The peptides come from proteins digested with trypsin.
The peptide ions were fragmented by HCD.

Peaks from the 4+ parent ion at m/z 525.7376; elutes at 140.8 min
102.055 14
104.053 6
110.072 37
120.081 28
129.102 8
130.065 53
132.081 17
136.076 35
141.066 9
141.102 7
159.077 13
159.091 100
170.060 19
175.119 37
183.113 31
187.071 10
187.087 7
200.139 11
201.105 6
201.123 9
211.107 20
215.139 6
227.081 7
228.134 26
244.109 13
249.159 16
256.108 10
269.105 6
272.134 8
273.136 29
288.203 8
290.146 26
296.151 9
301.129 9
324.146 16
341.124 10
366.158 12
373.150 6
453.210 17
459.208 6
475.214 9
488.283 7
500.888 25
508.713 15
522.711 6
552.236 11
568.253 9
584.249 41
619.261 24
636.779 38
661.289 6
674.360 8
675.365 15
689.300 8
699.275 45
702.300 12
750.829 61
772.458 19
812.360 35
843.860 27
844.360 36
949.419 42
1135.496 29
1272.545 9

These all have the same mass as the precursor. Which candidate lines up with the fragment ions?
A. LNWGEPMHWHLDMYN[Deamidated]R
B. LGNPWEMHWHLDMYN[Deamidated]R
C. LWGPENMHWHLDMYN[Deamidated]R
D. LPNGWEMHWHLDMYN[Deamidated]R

A

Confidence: almost certain
Peak identities: 102.055 (immonium E); 104.053 (immonium M); 110.072 (immonium H); 136.076 (immonium Y); 159.077 (internal-GE-CO); 159.091 (immonium W); 175.119 (y(1)+); 187.071 (internal-GE); 200.139 (a(2)+); 211.107 (b(2)-NH3+); 228.134 (b(2)+); 244.109 (internal-WG); 269.105 (internal-MH); 272.134 (y(2)-H2O+); 273.136 (internal-NW-CO); 290.146 (y(2)+); 296.151 (internal-HW-CO); 301.129 (internal-NW); 324.146 (internal-HW); 366.158 (internal-PMH); 373.150 (internal-WGE); 453.210 (y(3)+); 475.214 (y(7)++); 500.888 (y(11)+++); 552.236 (internal-PMHW); 568.253 (y(8)++); 584.249 (y(4)+); 636.779 (y(9)++); 689.300 (internal-PMHWH); 699.275 (y(5)+); 702.300 (y(10)++); 750.829 (y(11)++); 812.360 (y(6)+); 843.860 (y(13)++); 844.360 (y(13)++ M+1); 949.419 (y(7)+); 1135.496 (y(8)+); 1272.545 (y(9)+)